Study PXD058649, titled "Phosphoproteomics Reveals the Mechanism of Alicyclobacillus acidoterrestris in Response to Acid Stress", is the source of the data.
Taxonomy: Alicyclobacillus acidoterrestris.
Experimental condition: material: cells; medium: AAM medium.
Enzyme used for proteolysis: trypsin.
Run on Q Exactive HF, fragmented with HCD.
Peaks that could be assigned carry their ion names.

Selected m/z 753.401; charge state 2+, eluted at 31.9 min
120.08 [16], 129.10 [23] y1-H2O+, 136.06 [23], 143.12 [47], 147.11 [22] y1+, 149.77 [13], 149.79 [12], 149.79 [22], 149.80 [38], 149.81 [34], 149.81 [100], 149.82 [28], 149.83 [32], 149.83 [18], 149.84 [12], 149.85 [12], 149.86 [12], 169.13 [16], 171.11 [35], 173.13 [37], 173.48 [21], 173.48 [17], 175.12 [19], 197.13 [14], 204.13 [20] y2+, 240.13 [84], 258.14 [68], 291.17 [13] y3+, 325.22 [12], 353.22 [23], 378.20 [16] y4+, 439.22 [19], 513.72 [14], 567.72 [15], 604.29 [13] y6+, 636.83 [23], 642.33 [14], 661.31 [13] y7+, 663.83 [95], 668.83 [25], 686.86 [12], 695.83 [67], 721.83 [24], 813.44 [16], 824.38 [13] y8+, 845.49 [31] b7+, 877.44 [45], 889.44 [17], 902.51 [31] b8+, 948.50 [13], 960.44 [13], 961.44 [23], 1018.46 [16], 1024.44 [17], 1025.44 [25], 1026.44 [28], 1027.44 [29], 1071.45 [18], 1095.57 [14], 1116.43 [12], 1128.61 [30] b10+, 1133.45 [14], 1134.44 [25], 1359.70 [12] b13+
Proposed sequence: GRIIEIYGPESSGK
Assignment confidence: highly likely, 90%
Calculated mass: 1504.7886 Da
Bonds covered: 7 of 13
Protein's organism: Alicyclobacillus acidoterrestris
Measured neutral mass: 1504.787 Da